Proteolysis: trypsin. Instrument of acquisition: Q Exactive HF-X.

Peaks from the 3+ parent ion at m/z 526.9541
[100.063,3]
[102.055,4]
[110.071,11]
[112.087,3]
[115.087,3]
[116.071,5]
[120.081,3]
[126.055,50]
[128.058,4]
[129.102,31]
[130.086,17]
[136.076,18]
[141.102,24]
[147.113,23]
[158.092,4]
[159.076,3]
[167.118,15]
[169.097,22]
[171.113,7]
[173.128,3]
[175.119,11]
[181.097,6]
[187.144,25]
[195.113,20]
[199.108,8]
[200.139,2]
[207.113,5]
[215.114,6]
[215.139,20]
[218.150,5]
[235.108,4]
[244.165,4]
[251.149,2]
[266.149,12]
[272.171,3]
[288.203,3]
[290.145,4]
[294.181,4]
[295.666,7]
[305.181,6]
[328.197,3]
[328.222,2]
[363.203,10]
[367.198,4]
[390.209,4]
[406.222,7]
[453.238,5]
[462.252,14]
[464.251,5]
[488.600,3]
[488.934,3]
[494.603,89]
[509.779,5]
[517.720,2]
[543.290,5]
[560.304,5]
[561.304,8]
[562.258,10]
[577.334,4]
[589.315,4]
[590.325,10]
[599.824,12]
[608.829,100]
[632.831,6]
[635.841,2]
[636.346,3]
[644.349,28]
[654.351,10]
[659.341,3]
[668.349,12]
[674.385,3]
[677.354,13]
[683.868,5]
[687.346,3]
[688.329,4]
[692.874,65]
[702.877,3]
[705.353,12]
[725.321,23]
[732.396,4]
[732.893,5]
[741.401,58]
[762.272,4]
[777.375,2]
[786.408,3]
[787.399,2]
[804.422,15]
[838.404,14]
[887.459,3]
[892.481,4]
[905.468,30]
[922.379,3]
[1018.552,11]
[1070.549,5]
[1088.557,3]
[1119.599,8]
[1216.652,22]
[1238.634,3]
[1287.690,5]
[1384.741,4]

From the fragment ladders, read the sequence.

The 3+ precursor at m/z 526.9541 corresponds to a neutral mass of 1577.840 Da.

Start at 19.018 (water plus a proton) and follow the y series from the C-terminus:
y1 147.113: +128.095 = K
y2 218.150: +71.037 = A
y3 305.181: +87.031 = S
y5 590.325: +285.144 = a gap that fits E + R, or V + W (order open)
y6 705.353: +115.028 = D
y7 804.422: +99.069 = V
y8 905.468: +101.046 = T
y9 1018.552: +113.084 = L/I
y10 1119.599: +101.047 = T
y11 1216.652: +97.053 = P
y12 1287.690: +71.038 = A
y13 1384.741: +97.051 = P
From: last y ion; to: whole peptide (MH+); difference: 194.11 = maybe P + P

Stepping through the b ions from the N-terminus, beginning from a proton (1.007):
b2 195.113: +194.106 = maybe P + P
b4 363.203: +168.090 = a gap that fits A + P (order open)
b6 561.304: +198.101 = a gap that fits P + T (order open)
b7 674.385: +113.081 = L/I

What the steps support is <gap 194.106>PAPTLTVD<gap 285.144>SAK; they leave the rest open. L is written for L/I.

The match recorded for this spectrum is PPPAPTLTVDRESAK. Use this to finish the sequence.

194.106: PP, 194.106 by calculation
285.144: RE, 285.144 by calculation
The whole peptide comes to 1577.841 Da, against 1577.840 measured.

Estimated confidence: very strong
Fragment assignments:
ion	m/z
y1	147.113
y2	218.150
y3	305.181
y5	590.325
y5²⁺	295.666
y6	705.353
y7	804.422
y8	905.468
y8²⁺	453.238
y9	1018.552
y9²⁺	509.779
y10	1119.599
y10²⁺	560.304
y11	1216.652
y11²⁺	608.829
y12	1287.690
y12²⁺	644.349
y13	1384.741
y13²⁺	692.874
y13³⁺	462.252
y14²⁺	741.401
y14³⁺	494.603
b2	195.113
b4	363.203
b6	561.304
b7	674.385
y1-H2O	129.102
y1-NH3	130.086
y2-H2O	200.139
y6-H2O	687.346
y6-NH3	688.329
y7-H2O	786.408
y7-NH3	787.399
y8-H2O	887.459
y11-H2O²⁺	599.824
y12-NH3²⁺	635.841
y13-H2O²⁺	683.868
y14-H2O²⁺	732.396
y14-NH3²⁺	732.893
b6-H2O	543.290
a2	167.118
int. PA-CO	141.102
int. SA	159.076
int. PA	169.097
int. PT-CO	171.113
int. PT-H2O	181.097
int. TL-CO	187.144
int. PT	199.108
int. TL	215.139
int. PPA	266.149
int. PAPT	367.198
int. PPAPT	464.251
int. PPAPTL	577.334
E immonium	102.055
R-NH3 immonium	112.087
y12-NH3²⁺ 13C	636.346